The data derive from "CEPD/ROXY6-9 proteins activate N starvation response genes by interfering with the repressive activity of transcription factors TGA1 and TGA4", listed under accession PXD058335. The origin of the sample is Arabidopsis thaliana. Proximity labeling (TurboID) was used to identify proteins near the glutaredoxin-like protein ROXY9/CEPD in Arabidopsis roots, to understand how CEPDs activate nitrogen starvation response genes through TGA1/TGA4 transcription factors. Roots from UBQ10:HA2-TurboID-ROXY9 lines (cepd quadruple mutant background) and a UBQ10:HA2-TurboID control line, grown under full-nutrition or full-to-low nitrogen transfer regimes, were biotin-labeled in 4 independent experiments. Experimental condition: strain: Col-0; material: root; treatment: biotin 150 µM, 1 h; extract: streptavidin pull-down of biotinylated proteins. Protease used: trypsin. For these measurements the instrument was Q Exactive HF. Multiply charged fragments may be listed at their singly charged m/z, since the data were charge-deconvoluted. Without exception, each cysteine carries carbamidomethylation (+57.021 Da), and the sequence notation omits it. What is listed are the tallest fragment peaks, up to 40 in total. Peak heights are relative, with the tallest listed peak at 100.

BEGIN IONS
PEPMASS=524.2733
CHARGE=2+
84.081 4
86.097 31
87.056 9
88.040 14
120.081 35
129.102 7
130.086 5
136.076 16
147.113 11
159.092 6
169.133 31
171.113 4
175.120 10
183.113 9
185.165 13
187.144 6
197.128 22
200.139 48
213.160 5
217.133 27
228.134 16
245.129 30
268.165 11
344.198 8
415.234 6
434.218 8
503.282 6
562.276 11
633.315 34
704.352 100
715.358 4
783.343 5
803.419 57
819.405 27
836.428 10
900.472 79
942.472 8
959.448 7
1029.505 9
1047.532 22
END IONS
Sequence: FPVAAQMQR
Estimated confidence: very strong, 99%
Precursor mass error: -1.0 ppm | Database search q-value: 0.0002 | Residues the ladder does not order: M7-Q8
Identified fragments:
* 704.352 = y6
* 900.472 = y8
* 803.419 = y7
* 120.081 = imm. F
* 633.315 = y5
* 169.133 = int PV-CO
* 245.129 = b2
* 217.133 = a2
* 197.128 = int PV
* 268.165 = int PVA
* 562.276 = y4
* 175.120 = y1
* 344.198 = b3
* 434.218 = y3
* 415.234 = b4
* 171.113 = int VA